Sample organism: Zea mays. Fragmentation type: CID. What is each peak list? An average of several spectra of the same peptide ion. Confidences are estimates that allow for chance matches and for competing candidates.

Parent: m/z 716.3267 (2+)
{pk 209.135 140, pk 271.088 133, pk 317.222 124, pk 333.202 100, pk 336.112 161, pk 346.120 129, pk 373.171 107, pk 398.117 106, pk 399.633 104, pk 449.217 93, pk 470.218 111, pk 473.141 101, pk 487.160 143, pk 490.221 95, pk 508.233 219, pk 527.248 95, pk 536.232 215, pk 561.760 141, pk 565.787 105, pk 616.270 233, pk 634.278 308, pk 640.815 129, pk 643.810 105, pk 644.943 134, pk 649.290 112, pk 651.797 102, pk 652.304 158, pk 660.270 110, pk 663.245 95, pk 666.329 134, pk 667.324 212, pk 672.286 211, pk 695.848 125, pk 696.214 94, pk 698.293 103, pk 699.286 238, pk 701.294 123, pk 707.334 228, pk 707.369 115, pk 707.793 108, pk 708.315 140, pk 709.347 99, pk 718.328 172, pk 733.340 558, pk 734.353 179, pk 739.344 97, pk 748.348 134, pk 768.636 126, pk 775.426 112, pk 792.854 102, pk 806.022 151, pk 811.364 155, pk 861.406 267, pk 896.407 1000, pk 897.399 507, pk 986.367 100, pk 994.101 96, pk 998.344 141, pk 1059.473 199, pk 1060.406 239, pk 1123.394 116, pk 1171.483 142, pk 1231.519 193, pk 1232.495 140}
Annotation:
ion	m/z
y5	634.28
y6 +V	733.34
y7 +Y	896.41
y8 +Y	1059.47
y10 +DG	1231.52
y10++	616.27
b4	373.17
b5 +Y	536.23
b6 +Y	699.29
b9 +VM[+15.9949]D	1060.41
y4-NH3	470.22
a5	508.23
prec-H2O++	707.33
prec-NH3++	707.79
int DGY	336.11
y6 iso1	734.35
y7 iso1	897.40
Sequences that fit:
1. LSDGYYVM[+15.9949]DPQK - very strong, 99%
Mods: oxidation on M8; Formula: C63H94N14O22S; Calculated monoisotopic mass: 1430.6388 Da; Residues the ladder does not order: L1-S2, D3-G4, M8-D9, P10-K12